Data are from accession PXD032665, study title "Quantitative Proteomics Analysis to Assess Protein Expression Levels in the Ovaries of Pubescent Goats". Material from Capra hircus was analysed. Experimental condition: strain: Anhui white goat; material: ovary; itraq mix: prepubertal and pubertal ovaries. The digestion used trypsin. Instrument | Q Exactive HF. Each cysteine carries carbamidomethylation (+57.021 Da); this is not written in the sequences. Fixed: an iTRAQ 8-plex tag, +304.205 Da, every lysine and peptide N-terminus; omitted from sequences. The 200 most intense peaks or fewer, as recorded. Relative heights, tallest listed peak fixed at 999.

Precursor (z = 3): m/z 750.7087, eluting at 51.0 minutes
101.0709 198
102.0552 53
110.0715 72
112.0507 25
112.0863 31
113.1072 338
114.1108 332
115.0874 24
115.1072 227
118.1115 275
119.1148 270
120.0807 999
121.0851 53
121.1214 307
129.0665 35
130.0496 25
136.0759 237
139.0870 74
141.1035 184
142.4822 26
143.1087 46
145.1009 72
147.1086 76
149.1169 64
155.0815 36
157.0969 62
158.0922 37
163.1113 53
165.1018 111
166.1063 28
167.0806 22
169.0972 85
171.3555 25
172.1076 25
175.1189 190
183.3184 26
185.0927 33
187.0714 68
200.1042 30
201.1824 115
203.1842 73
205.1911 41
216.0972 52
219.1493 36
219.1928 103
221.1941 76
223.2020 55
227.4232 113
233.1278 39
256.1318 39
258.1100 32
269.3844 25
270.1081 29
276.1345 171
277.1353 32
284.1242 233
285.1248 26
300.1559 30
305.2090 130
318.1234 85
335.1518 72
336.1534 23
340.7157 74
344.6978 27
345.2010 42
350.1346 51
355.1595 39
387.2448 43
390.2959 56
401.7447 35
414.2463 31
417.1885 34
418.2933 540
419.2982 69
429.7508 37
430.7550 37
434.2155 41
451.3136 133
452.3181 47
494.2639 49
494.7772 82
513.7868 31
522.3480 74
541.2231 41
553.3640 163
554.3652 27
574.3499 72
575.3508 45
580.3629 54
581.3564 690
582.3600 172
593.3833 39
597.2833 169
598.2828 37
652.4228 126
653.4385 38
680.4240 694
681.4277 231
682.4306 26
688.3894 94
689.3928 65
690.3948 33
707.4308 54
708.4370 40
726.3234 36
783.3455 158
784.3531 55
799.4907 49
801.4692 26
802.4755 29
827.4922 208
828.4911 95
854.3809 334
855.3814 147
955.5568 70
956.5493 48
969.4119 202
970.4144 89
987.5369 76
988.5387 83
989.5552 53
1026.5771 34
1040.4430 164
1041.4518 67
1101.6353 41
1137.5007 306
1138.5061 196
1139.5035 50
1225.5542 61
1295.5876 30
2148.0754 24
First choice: LYVFQASPADAGEYVCR
Chance of being right: 0.99
Runners-up: none in contention
Molecular formula: C94[13C]7H152N25[15N]O30S | Monoisotopic mass: 2249.1094 Da | Share of listed intensity explained: 67% | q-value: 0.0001 | Measured neutral mass: 2249.104 Da
Annotation: immonium Q 101.0709, immonium E 102.0552, immonium R-NH3 112.0863, reporter 113.1072, reporter 114.1108, reporter 115.1072, reporter 118.1115, reporter 119.1148, reporter 121.1214, internal AG 129.0665, immonium Y 136.0759, internal PA-CO 141.1035, internal SP-CO 157.0969, y1-NH3 158.0922, internal SP-H2O 167.0806, internal PA 169.0972, internal QA-CO 172.1076, y1 175.1189, internal SP 185.0927, internal AD 187.0714, internal QA 200.1042, internal ADA 258.1100, internal FQ 276.1345, internal FQ iso1 277.1353, internal PAD 284.1242, internal PAD iso1 285.1248, y2-NH3 318.1234, y2 335.1518, y2 iso1 336.1534, internal GEY 350.1346, internal PADA 355.1595, a1 390.2959, y3-NH3 417.1885, b1 418.2933, b1 iso1 419.2982, y3 434.2155, internal PADAGE 541.2231, a2 553.3640, a2 iso1 554.3652, b2 581.3564, b2 iso1 582.3600, y4 597.2833, y4 iso1 598.2828, a3 652.4228, b3 680.4240, b3 iso1 681.4277, b3 iso2 682.4306, y5 726.3234, y6 783.3455, y6 iso1 784.3531, b4 827.4922, b4 iso1 828.4911, y7 854.3809, y7 iso1 855.3814, b5 955.5568, y8 969.4119, y8 iso1 970.4144, b6 1026.5771, y9 1040.4430, y9 iso1 1041.4518, y10 1137.5007, y10 iso1 1138.5061, y10 iso2 1139.5035, y12 1295.5876